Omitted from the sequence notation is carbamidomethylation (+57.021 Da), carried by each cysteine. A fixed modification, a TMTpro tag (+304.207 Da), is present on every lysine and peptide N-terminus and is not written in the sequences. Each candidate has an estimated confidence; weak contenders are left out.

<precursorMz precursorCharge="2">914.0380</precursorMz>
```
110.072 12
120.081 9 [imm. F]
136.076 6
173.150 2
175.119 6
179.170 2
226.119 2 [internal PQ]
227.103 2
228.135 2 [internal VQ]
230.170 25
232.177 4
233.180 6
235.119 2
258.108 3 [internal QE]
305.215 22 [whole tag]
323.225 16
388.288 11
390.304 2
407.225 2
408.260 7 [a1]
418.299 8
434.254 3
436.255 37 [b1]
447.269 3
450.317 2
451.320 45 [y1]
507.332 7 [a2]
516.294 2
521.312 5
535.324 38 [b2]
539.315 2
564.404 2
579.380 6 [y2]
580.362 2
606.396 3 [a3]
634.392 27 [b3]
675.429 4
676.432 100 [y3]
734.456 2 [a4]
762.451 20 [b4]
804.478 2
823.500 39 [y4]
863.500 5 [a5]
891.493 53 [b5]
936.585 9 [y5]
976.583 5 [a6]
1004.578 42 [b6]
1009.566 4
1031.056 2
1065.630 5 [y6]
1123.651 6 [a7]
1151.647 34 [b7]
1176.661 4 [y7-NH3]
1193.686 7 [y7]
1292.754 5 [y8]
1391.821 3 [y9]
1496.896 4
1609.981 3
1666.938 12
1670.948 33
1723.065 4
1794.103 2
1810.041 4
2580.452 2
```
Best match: MVVQEIFPQK (0.99)
Mods: only the fixed ones
Elemental formula: C72[13C]14H141N15[15N]4O21S
Calculated mass: 1826.0621 Da
Precursor error: -0.4 ppm
Share of listed intensity explained: 73%
Bonds covered: 9 of 9
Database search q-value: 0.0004
Protein match: Endothelin-converting enzyme 2 isoform X1 (ECE2, A0A9F2RB22)
Position in protein: 410-419
Organism: Python bivittatus
Order not shown by the fragments: none

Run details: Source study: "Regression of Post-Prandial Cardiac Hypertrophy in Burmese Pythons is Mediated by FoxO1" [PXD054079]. organism=Python bivittatus. The sample: material: heart ventricle tissue; mixed: pooled feeding timepoints (TMT multiplex). The proteins underwent trypsin digestion. Instrument used: Q Exactive HF-X. Fragment peaks have been charge-reduced to 1+ wherever their charge could be determined.